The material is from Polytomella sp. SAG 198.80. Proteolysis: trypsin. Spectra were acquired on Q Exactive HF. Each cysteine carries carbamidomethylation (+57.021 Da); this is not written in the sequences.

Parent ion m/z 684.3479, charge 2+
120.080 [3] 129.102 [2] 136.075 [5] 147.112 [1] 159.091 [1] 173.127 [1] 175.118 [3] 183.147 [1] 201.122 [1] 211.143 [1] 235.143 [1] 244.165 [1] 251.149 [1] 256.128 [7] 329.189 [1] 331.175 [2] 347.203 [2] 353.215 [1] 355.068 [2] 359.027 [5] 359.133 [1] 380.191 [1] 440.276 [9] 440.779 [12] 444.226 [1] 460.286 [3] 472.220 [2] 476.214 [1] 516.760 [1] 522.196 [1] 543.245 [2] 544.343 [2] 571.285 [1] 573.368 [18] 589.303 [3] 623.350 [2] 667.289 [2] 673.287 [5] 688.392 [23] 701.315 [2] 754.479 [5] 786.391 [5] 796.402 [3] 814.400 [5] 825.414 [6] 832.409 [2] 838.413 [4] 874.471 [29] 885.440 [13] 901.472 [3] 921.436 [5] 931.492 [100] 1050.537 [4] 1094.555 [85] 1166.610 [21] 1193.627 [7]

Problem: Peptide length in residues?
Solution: A total of 12 residues.

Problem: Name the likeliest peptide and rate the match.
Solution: SSVYGWDILATR (firm, 99%)

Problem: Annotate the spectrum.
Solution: 931.492 -> y8, 1094.555 -> y9, 874.471 -> y7, 688.392 -> y6, 573.368 -> y5, 1193.627 -> y10, 256.128 -> b3-H2O, 136.075 -> immonium Y, 460.286 -> y4, 175.118 -> y1, 347.203 -> y3, 522.196 -> YGWD internal, 159.091 -> immonium W, 359.133 -> GWD internal, 329.189 -> y3-H2O, 476.214 -> b5-H2O

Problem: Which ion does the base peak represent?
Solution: The peak at m/z 931.492 is assigned to y8, which represents the last 8 residues (GWDILATR), charge 1+.